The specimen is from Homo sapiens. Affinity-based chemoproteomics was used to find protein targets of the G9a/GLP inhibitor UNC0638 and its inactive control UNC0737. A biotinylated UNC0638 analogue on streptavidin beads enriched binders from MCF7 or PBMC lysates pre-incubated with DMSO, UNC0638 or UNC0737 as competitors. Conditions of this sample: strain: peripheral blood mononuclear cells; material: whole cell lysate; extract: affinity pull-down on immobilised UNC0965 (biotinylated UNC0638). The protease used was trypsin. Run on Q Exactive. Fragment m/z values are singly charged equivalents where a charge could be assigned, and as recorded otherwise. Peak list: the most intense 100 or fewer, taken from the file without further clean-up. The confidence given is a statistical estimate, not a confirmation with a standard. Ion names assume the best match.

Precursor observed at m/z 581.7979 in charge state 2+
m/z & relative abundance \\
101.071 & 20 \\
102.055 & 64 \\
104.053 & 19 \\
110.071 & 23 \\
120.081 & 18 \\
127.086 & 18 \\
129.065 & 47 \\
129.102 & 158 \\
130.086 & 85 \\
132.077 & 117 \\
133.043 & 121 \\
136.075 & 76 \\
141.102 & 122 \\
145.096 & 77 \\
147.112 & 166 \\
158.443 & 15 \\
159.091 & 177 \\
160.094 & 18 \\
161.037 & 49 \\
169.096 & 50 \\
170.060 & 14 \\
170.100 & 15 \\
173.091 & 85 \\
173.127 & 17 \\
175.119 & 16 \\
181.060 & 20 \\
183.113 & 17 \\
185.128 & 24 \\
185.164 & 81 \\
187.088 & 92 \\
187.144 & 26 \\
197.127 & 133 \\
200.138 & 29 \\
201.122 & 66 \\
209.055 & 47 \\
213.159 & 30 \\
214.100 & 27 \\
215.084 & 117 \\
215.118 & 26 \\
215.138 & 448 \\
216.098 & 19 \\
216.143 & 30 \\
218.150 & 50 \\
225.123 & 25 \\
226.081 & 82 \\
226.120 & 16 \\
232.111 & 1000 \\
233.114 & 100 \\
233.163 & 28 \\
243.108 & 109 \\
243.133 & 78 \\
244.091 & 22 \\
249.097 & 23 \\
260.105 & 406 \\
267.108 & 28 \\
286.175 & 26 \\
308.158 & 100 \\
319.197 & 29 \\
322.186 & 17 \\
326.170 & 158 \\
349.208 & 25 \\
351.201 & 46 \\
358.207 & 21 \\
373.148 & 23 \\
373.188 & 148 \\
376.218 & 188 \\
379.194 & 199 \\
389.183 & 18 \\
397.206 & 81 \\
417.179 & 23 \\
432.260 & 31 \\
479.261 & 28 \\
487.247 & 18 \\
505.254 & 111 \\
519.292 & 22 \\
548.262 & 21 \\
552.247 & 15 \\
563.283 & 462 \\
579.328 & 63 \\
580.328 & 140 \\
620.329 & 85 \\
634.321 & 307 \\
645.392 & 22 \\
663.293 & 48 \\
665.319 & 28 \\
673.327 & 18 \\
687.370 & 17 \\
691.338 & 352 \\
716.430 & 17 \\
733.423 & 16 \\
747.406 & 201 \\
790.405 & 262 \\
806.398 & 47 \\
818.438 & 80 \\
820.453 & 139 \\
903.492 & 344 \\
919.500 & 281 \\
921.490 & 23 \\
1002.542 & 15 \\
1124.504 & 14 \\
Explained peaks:
102.055	E immonium
129.102	y1-H2O
130.086	y1-NH3
133.043	a1
145.096	int(TA-CO)
147.112	y1
159.091	W immonium
160.094	W immonium 13C
173.091	int(TA)
185.164	int(VL-CO)
200.138	y2-H2O
201.122	y2-NH3
213.159	int(VL)
218.150	y2
232.111	a2
233.114	a2 13C
260.105	b2
319.197	y3
358.207	y4-H2O
373.148	int(WEG)
373.188	b3
376.218	y4
487.247	y5-H2O
505.254	y5
673.327	y6-H2O
691.338	y6
790.405	y7
903.492	y8
Possible sequences:
1) C[Carbamidomethyl]VLVWEGTAK	very strong, 99%
Calculated mass: 1161.5852 Da
Error: -3.4 ppm
Intensity explained: 46%
Bond coverage: 8 of 9
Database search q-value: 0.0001
Neutral mass: 1161.581 Da